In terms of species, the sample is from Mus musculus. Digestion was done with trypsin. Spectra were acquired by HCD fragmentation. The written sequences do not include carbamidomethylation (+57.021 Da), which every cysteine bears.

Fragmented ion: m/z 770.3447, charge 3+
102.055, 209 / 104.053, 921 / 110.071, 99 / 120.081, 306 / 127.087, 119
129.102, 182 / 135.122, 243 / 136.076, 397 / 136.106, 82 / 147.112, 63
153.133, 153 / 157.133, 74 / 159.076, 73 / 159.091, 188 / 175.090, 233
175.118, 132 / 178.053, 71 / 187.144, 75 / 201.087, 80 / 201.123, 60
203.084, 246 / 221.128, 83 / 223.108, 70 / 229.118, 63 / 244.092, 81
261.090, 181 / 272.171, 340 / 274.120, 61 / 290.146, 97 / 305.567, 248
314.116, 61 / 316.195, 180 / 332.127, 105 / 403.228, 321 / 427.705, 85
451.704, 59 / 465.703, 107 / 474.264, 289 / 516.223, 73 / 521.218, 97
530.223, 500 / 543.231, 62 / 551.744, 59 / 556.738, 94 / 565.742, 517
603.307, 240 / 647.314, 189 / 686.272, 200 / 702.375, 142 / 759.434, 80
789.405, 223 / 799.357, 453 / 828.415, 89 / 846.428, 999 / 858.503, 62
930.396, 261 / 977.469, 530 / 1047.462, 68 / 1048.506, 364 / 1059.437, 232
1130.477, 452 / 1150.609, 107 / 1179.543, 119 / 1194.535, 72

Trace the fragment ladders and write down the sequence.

The precursor ion (m/z 770.3447, charge 3+) has a neutral mass of 2308.012 Da.

y ions: C-terminus first, starting mass water plus a proton (19.018):
y1 153.133: +134.115 = K(+6.02)
y2 316.195: +163.062 = Y
y3 403.228: +87.033 = S
y4 474.264: +71.036 = A
y5 603.307: +129.043 = E
y6 702.375: +99.068 = V
y7 789.405: +87.030 = S
y8 846.428: +57.023 = G
y9 977.469: +131.041 = M
y10 1048.506: +71.037 = A
y11 1179.543: +131.037 = M
Remaining mass between the last y ion and MH+: 1129.48 = a gap, not read here

b ladder (N-terminus first), start = proton (1.007):
b2 159.076: +158.069 = a gap that could be A + S, or G + T
b(n) 686.272: +527.196 = a gap, not read here
b(n) 799.357: +113.085 = L/I
b(n) 930.396: +131.039 = M
b(n) 1059.437: +129.041 = E
b(n) 1130.477: +71.040 = A

These steps get as far as <158.069><527.196>LMEAMAMGSVEASYK(+6.02), leaving the gaps open. Each L may be isoleucine.

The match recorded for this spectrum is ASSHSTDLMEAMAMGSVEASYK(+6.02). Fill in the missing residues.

158.069 = AS (calculated 158.069)
527.196 = SHSTD (calculated 527.198)
Peptide mass: 2308.012 Da (calculated).

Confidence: confident, 99%
Matched peaks: 102.055 = imm E, 104.053 = imm M, 110.071 = imm H, 135.122 = y1-H2O, 136.076 = imm Y, 136.106 = y1-NH3, 153.133 = y1, 159.076 = b2, 175.090 = internal AM-CO, 201.087 = internal EA, 201.123 = internal DL-CO, 203.084 = internal AM, 229.118 = internal DL, 261.090 = internal ME, 274.120 = internal AMA, 314.116 = internal MEA-H2O, 316.195 = y2, 332.127 = internal MEA, 403.228 = y3, 465.703 = b9++, 474.264 = y4, 521.218 = b10-H2O++, 530.223 = b10++, 556.738 = b11-H2O++, 565.742 = b11++, 603.307 = y5, 686.272 = b7, 702.375 = y6, 789.405 = y7, 799.357 = b8, 828.415 = y8-H2O, 846.428 = y8, 930.396 = b9, 977.469 = y9, 1048.506 = y10, 1059.437 = b10, 1130.477 = b11, 1179.543 = y11